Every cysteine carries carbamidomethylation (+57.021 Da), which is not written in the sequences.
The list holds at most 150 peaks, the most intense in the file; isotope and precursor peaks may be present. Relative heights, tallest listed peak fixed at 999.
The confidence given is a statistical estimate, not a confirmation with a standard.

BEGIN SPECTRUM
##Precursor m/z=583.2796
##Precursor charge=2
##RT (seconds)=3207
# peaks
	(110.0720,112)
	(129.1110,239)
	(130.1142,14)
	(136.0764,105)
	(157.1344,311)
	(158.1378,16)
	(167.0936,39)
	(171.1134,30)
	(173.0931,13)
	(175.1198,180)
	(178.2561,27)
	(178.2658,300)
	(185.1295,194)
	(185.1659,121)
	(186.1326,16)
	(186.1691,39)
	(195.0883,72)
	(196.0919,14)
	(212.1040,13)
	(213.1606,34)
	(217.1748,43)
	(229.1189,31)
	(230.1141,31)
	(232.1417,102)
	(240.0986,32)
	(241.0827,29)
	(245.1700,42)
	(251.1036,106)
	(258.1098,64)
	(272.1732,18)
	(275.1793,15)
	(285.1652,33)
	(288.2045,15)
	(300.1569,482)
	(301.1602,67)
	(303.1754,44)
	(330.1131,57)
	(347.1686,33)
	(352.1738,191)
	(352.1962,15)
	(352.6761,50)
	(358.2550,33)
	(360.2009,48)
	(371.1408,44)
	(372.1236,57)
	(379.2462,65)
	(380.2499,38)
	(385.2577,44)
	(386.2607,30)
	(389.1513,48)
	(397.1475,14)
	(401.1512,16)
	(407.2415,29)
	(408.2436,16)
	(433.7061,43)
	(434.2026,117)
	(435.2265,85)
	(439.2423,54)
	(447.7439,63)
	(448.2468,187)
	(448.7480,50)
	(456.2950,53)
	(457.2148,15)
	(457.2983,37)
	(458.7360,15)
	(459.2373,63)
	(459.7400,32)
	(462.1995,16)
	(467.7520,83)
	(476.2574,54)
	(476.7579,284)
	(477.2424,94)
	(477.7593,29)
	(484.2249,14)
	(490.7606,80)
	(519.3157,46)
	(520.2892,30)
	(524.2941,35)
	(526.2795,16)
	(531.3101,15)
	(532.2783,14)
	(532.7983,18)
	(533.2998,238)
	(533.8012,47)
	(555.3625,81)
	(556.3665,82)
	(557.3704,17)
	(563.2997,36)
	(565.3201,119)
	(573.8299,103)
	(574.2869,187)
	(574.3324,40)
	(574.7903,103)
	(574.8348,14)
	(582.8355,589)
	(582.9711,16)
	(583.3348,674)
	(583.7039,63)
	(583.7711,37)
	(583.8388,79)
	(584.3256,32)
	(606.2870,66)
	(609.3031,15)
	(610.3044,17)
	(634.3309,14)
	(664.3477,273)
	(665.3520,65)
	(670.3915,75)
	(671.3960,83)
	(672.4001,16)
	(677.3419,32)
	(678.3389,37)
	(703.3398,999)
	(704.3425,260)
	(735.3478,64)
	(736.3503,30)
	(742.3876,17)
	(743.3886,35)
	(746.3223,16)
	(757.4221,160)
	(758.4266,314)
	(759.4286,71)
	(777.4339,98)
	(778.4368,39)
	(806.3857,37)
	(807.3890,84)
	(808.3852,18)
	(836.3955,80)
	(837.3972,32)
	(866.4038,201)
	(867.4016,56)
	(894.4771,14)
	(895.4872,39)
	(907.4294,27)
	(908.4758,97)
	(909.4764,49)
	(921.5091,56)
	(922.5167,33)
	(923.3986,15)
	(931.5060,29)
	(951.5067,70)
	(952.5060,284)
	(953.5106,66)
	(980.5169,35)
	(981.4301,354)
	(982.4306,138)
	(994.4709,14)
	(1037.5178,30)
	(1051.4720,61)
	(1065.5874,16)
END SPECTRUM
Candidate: ALDYPESSAGR
Confidence in the match: 99%
Molecular formula: C49H76N14O19
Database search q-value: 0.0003
Peak assignments: 175.1198 = y1, 232.1417 = y2, 303.1754 = y3, 477.2424 = y5, 606.2870 = y6, 703.3398 = y7, 352.1738 = y7++, 866.4038 = y8, 433.7061 = y8++, 981.4301 = y9, 185.1295 = b2, 300.1569 = b3, 459.2373 = y5-H2O, 157.1344 = a2, 136.0764 = Imm-Y, 158.1378 = a2 13C, 186.1326 = b2 13C, 301.1602 = b3 13C, 352.6761 = y7++ 13C, 704.3425 = y7 13C, 867.4016 = y8 13C, 982.4306 = y9 13C
Looks chimeric with: VLGHSDVAPIR (2+), giving 213.1606 = b2, 288.2045 = y2, 385.2577 = y3, 407.2415 = b4, 456.2950 = y4, 555.3625 = y5, 609.3031 = b6, 670.3915 = y6, 757.4221 = y7, 894.4771 = y8, 951.5067 = y9

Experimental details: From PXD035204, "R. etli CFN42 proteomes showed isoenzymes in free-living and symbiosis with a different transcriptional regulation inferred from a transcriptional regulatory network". Source organism: Rhizobium etli CFN 42. Sample conditions: strain: CFN42; material: bacteroids from root nodules; setting: symbiosis with Phaseolus vulgaris; time: 18 days post-inoculation. The digest was prepared with trypsin. Fragment spectra were generated by HCD and measured on LTQ.